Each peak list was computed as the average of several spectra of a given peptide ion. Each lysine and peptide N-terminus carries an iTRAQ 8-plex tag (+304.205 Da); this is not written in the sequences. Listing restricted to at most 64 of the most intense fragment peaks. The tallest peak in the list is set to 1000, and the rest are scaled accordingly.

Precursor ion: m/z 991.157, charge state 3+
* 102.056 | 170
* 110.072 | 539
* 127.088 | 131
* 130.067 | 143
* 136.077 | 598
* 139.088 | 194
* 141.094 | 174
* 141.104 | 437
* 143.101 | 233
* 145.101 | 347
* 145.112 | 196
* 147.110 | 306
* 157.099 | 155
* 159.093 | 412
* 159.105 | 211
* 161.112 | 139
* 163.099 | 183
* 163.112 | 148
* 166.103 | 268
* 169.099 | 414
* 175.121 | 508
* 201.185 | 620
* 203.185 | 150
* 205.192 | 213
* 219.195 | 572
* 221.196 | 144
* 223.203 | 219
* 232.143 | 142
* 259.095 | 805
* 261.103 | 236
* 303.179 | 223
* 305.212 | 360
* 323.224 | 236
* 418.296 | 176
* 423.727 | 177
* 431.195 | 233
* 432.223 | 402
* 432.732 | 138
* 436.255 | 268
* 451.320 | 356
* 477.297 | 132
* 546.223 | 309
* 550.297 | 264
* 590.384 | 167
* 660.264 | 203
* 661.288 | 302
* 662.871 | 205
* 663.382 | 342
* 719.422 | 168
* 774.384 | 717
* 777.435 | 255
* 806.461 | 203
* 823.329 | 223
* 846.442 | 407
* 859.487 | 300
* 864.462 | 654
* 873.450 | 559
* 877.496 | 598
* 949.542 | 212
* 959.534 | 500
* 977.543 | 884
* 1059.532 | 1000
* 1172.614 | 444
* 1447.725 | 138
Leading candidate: MNLNSIPAFDDNYIWVLNDEAGR (very high)
Elemental formula: C125[13C]7H199N34[15N]O41S | Theoretical neutral mass: 2970.4489 Da | Matched intensity: 54% | Protein match: Hydroxyacylglutathione hydrolase GloB (gloB, P0AC84) | Taxon: Escherichia coli | Residues the ladder does not order: P7-Y13, N18-D19
Annotation:
175.121  y1
232.143  y2
303.179  y3
432.223  y4
661.288  y6
774.384  y7
873.450  y8
1059.532  y9
1172.614  y10
436.255  b1
550.297  b2
663.382  b3
777.435  b4
864.462  b5
977.543  b6
846.442  b5-H2O
959.534  b6-H2O
949.542  a6
141.104  internal PA-CO
169.099  internal PA
431.195  internal PAFD
546.223  internal PAFDD
660.264  internal PAFDDN
102.056  immonium E
136.077  immonium Y
159.093  immonium W
305.212  intact tag

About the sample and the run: Material from Escherichia coli was analysed. Which fragmentation method? HCD.